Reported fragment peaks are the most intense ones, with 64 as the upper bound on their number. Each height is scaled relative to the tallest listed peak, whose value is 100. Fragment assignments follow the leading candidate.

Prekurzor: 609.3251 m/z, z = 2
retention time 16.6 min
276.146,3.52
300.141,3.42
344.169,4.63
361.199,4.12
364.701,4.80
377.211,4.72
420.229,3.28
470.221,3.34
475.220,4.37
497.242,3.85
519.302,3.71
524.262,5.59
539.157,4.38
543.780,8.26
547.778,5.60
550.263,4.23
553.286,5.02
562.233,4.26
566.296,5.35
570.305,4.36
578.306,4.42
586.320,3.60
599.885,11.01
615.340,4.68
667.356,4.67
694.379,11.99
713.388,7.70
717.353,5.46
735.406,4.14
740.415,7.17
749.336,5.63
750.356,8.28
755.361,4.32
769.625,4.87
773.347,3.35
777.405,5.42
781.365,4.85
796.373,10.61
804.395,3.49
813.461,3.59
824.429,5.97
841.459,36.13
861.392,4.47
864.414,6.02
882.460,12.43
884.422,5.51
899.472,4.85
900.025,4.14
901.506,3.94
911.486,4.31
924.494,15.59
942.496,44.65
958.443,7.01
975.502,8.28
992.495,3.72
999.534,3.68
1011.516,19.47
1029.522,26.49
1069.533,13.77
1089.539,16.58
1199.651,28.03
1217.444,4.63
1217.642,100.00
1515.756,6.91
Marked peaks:
276.146 → y3+
377.211 → y4+
475.220 → internal PEFT
524.262 → y5+
543.780 → b10++
694.379 → b6+
750.356 → y7+
813.461 → a7+
824.429 → b7-NH3+
841.459 → b7+
864.414 → y8+
924.494 → b8-H2O+
942.496 → b8+
975.502 → y9-NH3+
992.495 → y9+
1011.516 → b9-H2O+
1029.522 → b9+
1069.533 → b10-NH3+
1089.539 → y10+
1217.642 → parent+
Peptide call: KPKNPEFTSGL, very strong, 99%
Molecular formula: C55H88N14O17
Monoisotopic mass: 1216.6452 Da
Error: -7.8 ppm
Matched intensity: 58%
Bonds covered: 9 of 10
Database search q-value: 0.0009
Order taken from the database: P5-E6

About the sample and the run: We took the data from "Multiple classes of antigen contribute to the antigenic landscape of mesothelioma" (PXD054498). The sample was taken from Homo sapiens. Sample details: material: pleural effusion cells; clinical group: epithelioid malignant pleural mesothelioma; extract: HLA class I peptides (W6/32 immunoprecipitation). Measurement was carried out with no protease digestion. The instrument used was Bruker Daltonics timsTOF series.